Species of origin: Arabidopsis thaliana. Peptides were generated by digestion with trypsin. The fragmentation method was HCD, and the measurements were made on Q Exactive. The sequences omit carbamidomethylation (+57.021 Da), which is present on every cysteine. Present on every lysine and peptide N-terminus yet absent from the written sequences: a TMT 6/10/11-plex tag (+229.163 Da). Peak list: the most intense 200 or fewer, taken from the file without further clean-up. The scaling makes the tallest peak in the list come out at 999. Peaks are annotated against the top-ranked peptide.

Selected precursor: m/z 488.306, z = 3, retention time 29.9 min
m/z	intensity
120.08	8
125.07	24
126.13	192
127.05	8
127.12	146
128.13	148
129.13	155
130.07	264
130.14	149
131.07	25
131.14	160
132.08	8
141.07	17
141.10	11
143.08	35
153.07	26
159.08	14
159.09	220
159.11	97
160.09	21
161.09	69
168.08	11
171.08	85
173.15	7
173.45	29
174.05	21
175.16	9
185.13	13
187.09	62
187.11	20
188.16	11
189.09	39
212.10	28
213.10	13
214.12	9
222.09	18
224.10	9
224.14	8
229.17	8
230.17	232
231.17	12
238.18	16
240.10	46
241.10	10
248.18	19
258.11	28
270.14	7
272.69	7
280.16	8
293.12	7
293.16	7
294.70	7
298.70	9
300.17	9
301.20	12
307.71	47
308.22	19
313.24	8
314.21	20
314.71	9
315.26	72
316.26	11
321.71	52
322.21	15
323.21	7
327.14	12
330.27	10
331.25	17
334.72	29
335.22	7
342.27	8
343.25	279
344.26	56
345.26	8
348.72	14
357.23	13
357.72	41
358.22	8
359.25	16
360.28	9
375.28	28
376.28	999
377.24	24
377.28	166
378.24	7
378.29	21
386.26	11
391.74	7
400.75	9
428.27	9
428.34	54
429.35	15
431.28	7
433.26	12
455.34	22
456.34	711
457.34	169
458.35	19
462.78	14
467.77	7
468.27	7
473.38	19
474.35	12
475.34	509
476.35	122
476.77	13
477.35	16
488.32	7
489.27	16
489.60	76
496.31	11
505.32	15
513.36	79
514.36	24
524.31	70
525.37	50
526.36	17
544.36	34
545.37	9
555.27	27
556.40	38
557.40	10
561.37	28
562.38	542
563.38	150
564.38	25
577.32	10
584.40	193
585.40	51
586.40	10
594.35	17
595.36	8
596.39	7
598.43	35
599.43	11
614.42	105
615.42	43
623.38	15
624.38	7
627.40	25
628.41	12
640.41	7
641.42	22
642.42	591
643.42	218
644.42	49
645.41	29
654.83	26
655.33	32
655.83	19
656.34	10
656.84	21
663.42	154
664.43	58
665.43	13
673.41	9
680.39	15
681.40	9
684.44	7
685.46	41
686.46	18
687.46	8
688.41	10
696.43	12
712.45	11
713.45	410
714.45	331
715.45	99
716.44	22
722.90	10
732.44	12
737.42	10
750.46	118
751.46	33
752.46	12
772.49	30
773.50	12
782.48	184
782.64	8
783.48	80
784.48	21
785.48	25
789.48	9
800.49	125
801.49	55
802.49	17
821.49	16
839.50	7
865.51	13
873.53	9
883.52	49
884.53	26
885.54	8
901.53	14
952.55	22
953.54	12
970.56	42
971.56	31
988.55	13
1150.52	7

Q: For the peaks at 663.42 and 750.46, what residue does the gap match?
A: The separation is 87.04, consistent with serine (S) at residue mass 87.03.

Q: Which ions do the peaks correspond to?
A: 376.28 y1 +K, 475.34 y2 +V, 238.18 y2 2+, 562.38 y3 +S, 663.42 y4 +T, 750.46 y5 +S, 821.49 y6 +A, 343.25 b1 +L, 456.34 b2 +L, 642.42 b3 +W, 713.45 b4 +A, 800.49 b5 +S, 901.53 b6 +T, 359.25 y1-NH3, 544.36 y3-H2O, 272.69 y3-H2O 2+, 645.41 y4-H2O, 323.21 y4-H2O 2+, 732.44 y5-H2O, 782.48 b5-H2O, 883.52 b6-H2O, 970.56 b7-H2O, 315.26 a1, 428.34 a2, 614.42 a3, 685.46 a4, 772.49 a5, 873.53 a6, 141.07 internal AS-H2O, 159.08 internal AS, 159.11 internal SV-CO, 161.09 internal ST-CO, 171.08 internal ST-H2O, 187.11 internal SV, 189.09 internal ST, 300.17 internal LW, 159.09 immonium W, 230.17 tag ion, 126.13 reporter, 127.12 reporter, 128.13 reporter, 129.13 reporter, 130.14 reporter, 131.14 reporter, 160.09 immonium W isotope, 231.17 tag ion isotope, 316.26 a1 isotope, 344.26 b1 isotope, 345.26 b1 2nd isotope, 377.28 y1 isotope, 429.35 a2 isotope, 457.34 b2 isotope, 458.35 b2 2nd isotope, 476.35 y2 isotope, 477.35 y2 2nd isotope, 545.37 y3-H2O isotope, 563.38 y3 isotope, 564.38 y3 2nd isotope, 615.42 a3 isotope, 643.42 b3 isotope, 644.42 b3 2nd isotope, 664.43 y4 isotope, 665.43 y4 2nd isotope, 686.46 a4 isotope, 687.46 a4 2nd isotope, 751.46 y5 isotope, 752.46 y5 2nd isotope, 773.50 a5 isotope, 783.48 b5-H2O isotope, 784.48 b5-H2O 2nd isotope, 801.49 b5 isotope, 802.49 b5 2nd isotope, 884.53 b6-H2O isotope, 971.56 b7-H2O isotope

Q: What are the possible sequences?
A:
- LLWASTSVK [0.99]